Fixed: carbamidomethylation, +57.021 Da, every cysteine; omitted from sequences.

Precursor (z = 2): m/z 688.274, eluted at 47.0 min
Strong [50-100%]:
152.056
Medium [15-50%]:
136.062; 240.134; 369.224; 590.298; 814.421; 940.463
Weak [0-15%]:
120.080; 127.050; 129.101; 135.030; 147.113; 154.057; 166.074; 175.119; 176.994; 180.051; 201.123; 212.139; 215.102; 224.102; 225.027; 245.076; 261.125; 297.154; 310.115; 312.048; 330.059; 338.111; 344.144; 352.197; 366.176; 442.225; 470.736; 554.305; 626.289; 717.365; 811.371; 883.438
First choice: S[+79.9663]GLGS[+79.9663]PYGQPPR
Match confidence: 99%
Could also be: none in contention
Chemical formula: C53H84N16O23P2; Monoisotopic mass: 1374.5370 Da; Intensity explained: 44%; Taxon: Mus musculus
Explained peaks:
* 369.22 = y3
* 814.42 = y7
* 940.46 = y9-H3PO4
* 240.13 = b3-H3PO4
* 554.31 = y5
* 470.74 = y9-H3PO4(2+)
* 175.12 = y1
* 338.11 = b3
* 717.37 = y6
* 883.44 = y8-H3PO4
* 297.15 = b4-H3PO4
* 442.23 = y8-H3PO4(2+)
* 352.20 = y3-NH3
* 310.12 = a3
* 261.13 = PY internal
* 127.05 = b2-H3PO4
* 225.03 = b2

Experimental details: The sample derives from Mus musculus. Experimental condition: strain: MMTV-PyMT tumour-derived cancer cells; material: cultured tumour epithelial cells; time: 2 days; extract: phosphopeptides (TiO2 enrichment). Digest: trypsin. Acquisition instrument: Q Exactive.